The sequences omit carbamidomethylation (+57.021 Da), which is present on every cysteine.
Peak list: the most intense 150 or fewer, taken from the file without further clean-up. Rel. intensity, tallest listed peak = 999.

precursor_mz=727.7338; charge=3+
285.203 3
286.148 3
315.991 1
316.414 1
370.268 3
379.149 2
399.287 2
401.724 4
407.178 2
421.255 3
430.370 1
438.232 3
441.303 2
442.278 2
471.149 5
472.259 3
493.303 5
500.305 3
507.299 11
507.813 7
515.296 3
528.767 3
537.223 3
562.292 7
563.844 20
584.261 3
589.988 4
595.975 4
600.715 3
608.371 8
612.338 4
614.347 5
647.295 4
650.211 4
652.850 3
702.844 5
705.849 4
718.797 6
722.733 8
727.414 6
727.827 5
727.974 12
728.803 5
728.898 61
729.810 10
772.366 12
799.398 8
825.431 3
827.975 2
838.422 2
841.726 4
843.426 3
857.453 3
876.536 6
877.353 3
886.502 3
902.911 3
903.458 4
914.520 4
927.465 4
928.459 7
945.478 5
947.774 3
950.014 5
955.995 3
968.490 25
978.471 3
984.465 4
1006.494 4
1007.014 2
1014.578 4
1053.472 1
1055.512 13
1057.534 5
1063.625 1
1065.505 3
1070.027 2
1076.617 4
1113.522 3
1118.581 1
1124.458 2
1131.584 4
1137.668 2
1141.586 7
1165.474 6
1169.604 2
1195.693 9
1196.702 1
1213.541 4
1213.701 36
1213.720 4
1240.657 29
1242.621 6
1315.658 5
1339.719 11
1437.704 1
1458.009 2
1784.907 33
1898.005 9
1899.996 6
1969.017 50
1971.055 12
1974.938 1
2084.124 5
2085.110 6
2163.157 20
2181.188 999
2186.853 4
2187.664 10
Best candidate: VLAIHK[hydroxyisobutyryl]QHLSPVDTAYFR
ID confidence: 35%
Alternative assignments: none found
Neutral mass: 2180.180 Da
Ion assignments:
* 507.30 = b8²⁺
* 563.84 = b9²⁺
* 772.37 = y6
* 876.54 = b7
* 968.49 = y8
* 1055.51 = y9
* 1195.69 = b10-H2O
* 1196.70 = b10-H2O isotope
* 1213.70 = b10
* 1784.91 = y14
* 1898.01 = y15
* 1969.02 = y16
* 2181.19 = precursor

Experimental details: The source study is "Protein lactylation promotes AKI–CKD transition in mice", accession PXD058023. The sample was obtained from Mus musculus. Conditions of this sample: material: kidney. The peptides come from proteins digested with trypsin. Acquisition was done on timsTOF Pro. Note that fragments of known charge are reported as if singly charged.